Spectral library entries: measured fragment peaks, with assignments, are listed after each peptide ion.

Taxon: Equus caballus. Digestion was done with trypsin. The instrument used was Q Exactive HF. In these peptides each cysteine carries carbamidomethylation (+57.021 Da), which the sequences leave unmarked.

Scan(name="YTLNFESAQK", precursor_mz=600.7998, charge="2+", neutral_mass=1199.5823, peakList=[(130.086, 2, "y1-NH3"), (131.370, 1), (135.068, 3), (136.076, 100, "imm Y"), (147.044, 2), (147.113, 11, "y1"), (159.076, 2, "internal SA"), (164.071, 1), (169.134, 2), (175.087, 3), (182.725, 1), (183.113, 2), (187.144, 19, "internal TL-CO"), (192.102, 85), (197.129, 2, "internal TL-H2O"), (197.869, 1), (200.103, 7, "internal AQ"), (200.139, 2, "internal LN-CO"), (202.086, 12), (211.108, 6), (215.139, 6, "internal TL"), (219.113, 2), (224.103, 2), (228.135, 11, "internal LN"), (230.082, 14), (231.638, 1), (233.092, 1), (234.124, 6, "internal NF-CO"), (237.124, 58, "a2"), (239.151, 3), (240.134, 3), (241.351, 2), (245.092, 2), (247.108, 34, "b2-H2O"), (257.161, 15, "y2-H2O"), (258.145, 17, "y2-NH3"), (262.119, 10, "internal NF"), (265.118, 21, "b2"), (275.171, 13, "y2"), (277.118, 6, "internal FE"), (287.135, 6, "internal SAQ"), (299.713, 1), (303.745, 3), (303.766, 6), (329.182, 3, "y3-NH3"), (346.208, 13, "y3"), (360.192, 6, "b3-H2O"), (364.151, 3, "internal FES"), (375.203, 2, "internal LNF"), (391.161, 3, "internal NFE"), (416.214, 2, "y4-NH3"), (433.241, 31, "y4"), (447.222, 2), (460.181, 2), (478.193, 2, "internal NFES"), (487.217, 1), (504.242, 2, "internal LNFE"), (514.196, 2), (531.219, 3), (544.274, 6, "y5-H2O"), (562.282, 19, "y5"), (691.340, 2, "y6-H2O"), (692.325, 1, "y6-NH3"), (709.352, 26, "y6"), (770.801, 1), (805.380, 2, "y7-H2O"), (806.366, 9, "y7-NH3"), (823.394, 31, "y7"), (834.359, 2), (919.452, 3, "y8-NH3"), (936.480, 22, "y8"), (994.270, 2), (1037.520, 7, "y9")])
Reliability: 99%